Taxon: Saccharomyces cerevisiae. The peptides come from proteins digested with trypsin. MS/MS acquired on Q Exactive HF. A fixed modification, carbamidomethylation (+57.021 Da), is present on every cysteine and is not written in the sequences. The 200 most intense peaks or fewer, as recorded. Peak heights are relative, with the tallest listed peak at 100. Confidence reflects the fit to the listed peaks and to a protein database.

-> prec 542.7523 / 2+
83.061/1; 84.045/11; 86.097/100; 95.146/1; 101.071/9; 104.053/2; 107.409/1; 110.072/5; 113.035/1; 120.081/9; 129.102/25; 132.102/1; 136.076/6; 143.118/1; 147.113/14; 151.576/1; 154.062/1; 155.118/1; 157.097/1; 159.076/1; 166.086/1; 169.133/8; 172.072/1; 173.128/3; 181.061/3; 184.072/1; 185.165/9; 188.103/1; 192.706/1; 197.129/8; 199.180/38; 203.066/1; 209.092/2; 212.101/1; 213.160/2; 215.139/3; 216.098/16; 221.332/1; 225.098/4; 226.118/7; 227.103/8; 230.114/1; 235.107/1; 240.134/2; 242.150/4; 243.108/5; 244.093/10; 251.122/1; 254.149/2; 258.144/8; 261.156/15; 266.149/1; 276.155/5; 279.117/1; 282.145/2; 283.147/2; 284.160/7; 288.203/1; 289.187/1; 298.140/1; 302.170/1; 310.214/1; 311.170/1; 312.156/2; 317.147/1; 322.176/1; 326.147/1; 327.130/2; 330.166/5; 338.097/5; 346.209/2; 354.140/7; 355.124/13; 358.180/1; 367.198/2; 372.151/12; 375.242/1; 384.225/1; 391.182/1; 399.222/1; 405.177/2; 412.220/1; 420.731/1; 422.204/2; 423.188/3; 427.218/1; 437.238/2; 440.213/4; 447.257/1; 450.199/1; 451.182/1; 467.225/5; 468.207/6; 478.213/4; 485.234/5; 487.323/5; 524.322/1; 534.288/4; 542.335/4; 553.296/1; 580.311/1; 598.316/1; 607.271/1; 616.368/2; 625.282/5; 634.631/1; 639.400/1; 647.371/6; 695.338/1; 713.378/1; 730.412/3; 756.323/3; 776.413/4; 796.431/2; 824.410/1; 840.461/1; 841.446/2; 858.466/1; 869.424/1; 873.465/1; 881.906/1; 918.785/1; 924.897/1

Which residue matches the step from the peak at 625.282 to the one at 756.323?
Between the peaks lies a gap of 131.041, matching methionine (M), for which the residue mass is 131.040.

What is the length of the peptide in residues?
Residue count: 9.

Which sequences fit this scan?
TNLMFSDEK
Probability correct: 0.99

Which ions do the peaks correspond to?
84.045 imm E-H2O, 86.097 imm L/I, 104.053 imm M, 120.081 imm F, 129.102 y1-H2O, 147.113 y1, 188.103 a2, 216.098 b2, 258.144 y2-H2O, 276.155 y2, 311.170 b3-H2O, 312.156 b3-NH3, 391.182 y3, 478.213 y4, 607.271 y5-H2O, 625.282 y5, 756.323 y6

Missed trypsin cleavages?
No, none.